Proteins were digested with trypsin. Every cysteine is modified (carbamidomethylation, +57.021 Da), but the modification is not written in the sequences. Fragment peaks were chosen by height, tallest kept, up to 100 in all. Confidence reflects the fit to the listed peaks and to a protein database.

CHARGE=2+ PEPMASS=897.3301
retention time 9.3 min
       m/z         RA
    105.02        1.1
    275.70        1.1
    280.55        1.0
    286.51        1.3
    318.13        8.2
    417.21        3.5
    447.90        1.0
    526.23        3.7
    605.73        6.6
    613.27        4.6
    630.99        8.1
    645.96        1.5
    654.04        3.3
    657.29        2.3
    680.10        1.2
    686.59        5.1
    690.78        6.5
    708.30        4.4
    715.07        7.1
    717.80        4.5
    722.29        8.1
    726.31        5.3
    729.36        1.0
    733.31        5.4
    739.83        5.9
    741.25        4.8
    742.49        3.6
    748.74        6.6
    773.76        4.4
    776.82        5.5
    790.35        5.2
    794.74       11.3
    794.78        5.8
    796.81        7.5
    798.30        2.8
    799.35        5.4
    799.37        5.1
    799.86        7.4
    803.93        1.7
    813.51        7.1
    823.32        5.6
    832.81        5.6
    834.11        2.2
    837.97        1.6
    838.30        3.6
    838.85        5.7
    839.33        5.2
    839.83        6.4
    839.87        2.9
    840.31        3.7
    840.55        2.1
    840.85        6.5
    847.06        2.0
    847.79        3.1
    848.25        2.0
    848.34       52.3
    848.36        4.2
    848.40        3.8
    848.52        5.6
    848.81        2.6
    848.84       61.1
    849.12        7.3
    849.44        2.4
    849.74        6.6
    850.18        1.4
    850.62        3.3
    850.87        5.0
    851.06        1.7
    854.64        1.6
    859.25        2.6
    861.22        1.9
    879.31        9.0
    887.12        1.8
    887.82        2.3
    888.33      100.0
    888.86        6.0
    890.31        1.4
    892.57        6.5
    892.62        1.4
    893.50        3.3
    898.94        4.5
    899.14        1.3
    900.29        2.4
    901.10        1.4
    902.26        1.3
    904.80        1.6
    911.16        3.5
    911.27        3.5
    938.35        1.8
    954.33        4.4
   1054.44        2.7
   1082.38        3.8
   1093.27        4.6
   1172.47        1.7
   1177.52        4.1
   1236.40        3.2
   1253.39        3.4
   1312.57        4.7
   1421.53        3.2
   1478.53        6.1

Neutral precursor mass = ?
1792.646 Da. Working: subtract the proton mass 1.00728 from the m/z, then multiply by 2.

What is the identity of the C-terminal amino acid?
Lysine, symbol K.

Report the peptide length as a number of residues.
Residue count: 14.

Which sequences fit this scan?
ETSVS(ph)KEDT(ph)DHEEK (probable, 90%)

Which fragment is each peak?
| m/z | ion |
|---|---|
| 888.33 | precursor-18^2 |
| 848.34 | precursor-98^2 |
| 318.13 | b(3) |
| 605.73 | y(9)^2 |
| 823.32 | b(7)-18 |
| 832.81 | y(13)^2 |
| 733.31 | y(12)-98^2 |
| 1082.38 | y(8) |
| 838.30 | y(6) |
| 417.21 | b(4) |
| 657.29 | y(5) |
| 938.35 | b(8)-18 |